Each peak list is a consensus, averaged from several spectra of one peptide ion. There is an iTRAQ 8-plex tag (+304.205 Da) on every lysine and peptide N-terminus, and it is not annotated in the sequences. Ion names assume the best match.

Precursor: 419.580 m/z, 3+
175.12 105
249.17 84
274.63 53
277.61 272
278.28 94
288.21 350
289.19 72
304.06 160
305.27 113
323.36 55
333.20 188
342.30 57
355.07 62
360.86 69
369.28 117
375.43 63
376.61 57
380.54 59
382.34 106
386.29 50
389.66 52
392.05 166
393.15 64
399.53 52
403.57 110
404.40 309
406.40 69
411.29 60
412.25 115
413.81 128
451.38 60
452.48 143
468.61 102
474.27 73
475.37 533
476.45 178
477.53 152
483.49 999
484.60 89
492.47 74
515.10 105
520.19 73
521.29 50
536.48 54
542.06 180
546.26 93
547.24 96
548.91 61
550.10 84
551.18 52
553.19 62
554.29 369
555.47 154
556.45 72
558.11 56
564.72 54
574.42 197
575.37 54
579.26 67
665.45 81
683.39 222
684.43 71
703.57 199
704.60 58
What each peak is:
y1: 175.12
y2: 304.06
y4: 554.29
y4 2+: 277.61
y5: 683.39
y5 2+: 342.30
y6 2+: 392.05
b1: 404.40
b2: 475.37
b3: 574.42
b4: 703.57
b7 2+: 542.06
parent-H2O 3+: 413.81
b2 iso1: 476.45
y4 iso1: 555.47
b3 iso1: 575.37
y5 iso1: 684.43
b4 iso1: 704.60
Matches:
  VAVEHLER [0.98]
Mods: only the fixed ones; Calculated mass: 1255.7191 Da; Share of listed intensity explained: 41%; Residues whose order the peaks leave open: H5-L6

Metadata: This one is from Arabidopsis thaliana. Fragmentation by CID. Fragment masses are of low resolution, good to about 0.5 m/z.